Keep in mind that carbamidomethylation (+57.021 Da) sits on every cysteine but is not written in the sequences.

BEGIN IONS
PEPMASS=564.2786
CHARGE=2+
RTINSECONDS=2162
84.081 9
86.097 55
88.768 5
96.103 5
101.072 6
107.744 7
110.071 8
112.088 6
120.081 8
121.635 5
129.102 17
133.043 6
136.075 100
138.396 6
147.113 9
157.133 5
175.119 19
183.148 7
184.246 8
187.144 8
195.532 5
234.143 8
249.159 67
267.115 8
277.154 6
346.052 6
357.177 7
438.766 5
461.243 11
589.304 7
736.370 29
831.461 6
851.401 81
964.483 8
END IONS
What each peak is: y1 +R = 175.119; y4 +NAT = 461.243; y5 +Q = 589.304; y6 +F = 736.370; y7 +D = 851.401; y8 +I = 964.483; b2 +YI = 277.154; a2 = 249.159; imm(L/I) = 86.097; imm(Q) = 101.072; imm(R-NH3) = 112.088; imm(F) = 120.081; imm(Y) = 136.075
Proposed sequence: YIDFQNATR
Conf.: 99%
Formula: C50H74N14O16
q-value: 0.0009
From protein: FAD-binding PCMH-type domain-containing protein (ASPBRDRAFT_46593, A0A1L9U9V7)
Residues: 417-425
Stretches of unproven order: N6-T8

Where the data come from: The sample comes from Aspergillus brasiliensis CBS 101740. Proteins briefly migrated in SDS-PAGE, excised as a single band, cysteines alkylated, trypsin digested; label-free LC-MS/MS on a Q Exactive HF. Experimental condition: strain: CBS 101740; material: conidia; treatment: untreated control; dose: 0 J/cm2. Protease for the digest: trypsin. Spectra were acquired on Q Exactive HF.